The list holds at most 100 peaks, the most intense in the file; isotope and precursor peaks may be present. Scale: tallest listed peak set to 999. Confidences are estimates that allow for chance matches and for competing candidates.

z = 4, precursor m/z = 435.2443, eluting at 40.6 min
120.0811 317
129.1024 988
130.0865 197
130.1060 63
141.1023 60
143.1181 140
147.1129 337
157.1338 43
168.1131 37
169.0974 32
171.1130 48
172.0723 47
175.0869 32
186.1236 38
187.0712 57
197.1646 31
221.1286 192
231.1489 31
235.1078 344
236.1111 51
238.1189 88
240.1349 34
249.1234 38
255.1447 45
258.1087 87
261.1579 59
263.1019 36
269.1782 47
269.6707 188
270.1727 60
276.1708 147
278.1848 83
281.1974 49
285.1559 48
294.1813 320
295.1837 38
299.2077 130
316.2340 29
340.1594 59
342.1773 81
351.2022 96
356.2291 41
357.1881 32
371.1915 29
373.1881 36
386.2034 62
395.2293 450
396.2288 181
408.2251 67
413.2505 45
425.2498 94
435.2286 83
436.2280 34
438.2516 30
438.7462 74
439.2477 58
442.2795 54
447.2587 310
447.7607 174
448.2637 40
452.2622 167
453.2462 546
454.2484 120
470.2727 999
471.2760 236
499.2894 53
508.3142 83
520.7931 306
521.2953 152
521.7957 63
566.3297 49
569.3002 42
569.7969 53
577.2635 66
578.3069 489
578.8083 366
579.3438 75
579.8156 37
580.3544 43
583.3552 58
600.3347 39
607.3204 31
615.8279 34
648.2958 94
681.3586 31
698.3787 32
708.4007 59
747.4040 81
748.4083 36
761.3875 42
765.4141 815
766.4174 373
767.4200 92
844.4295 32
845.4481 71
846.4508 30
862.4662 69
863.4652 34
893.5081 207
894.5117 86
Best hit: KGINGIDFKGEAITFK (confidence 99%)
Mods: none
Monoisotopic mass: 1736.9461 Da
Bonds covered: 12 of 15
From protein: Ceramide transfer protein (CERT1, Q9Y5P4)
Protein positions: 234-249
Organism: Homo sapiens
Observed mass: 1736.948 Da
Order not fixed by the main ion series: K1-G2, G10-A12
What each peak is:
470.27 b5
129.10 y1-H2O
765.41 y7
453.25 b5-NH3
578.31 y10²⁺
395.23 y3
766.42 y7 iso1
578.81 y10²⁺ iso1
235.11 int. DF-CO
147.11 y1
294.18 y2
120.08 Imm-F
447.26 y8²⁺
520.79 y9²⁺
471.28 b5 iso1
893.51 y8
130.09 y1-NH3
221.13 int. TF-CO
396.23 y3 iso1
447.76 y8²⁺ iso1
452.26 b5-H2O
521.30 y9²⁺ iso1
276.17 y2-H2O
143.12 int. GI-CO
299.21 b3
454.25 b5-NH3 iso1
767.42 y7 iso2
258.11 int. GEA
894.51 y8 iso1
508.31 y4
342.18 int. GING
747.40 y7-H2O
438.75 y8-NH3²⁺
845.45 b8
130.11 y1-H2O iso1
521.80 y9²⁺ iso2
386.20 int. KGEA
141.10 b3-H2O²⁺
583.36 b6
439.25 y8-NH3²⁺ iso1
187.07 int. GE
442.28 a5
569.80 y10-NH3²⁺
236.11 int. DF-CO iso1
566.33 b6-NH3
281.20 b3-H2O
171.11 int. GI
285.16 int. GIN
172.07 int. NG
413.25 b4
569.30 y10-H2O²⁺
448.26 y8²⁺ iso2
186.12 b2
249.12 int. TF
295.18 y2 iso1
168.11 b2-H2O
748.41 y7-H2O iso1
263.10 int. DF
615.83 b12²⁺
169.10 b2-NH3
698.38 b7
607.32 b12-NH3²⁺
681.36 b7-NH3
846.45 b8 iso1
438.25 y8-H2O²⁺
371.19 int. GEAI

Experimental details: Sample source (organism): Homo sapiens. Fragmentation by HCD.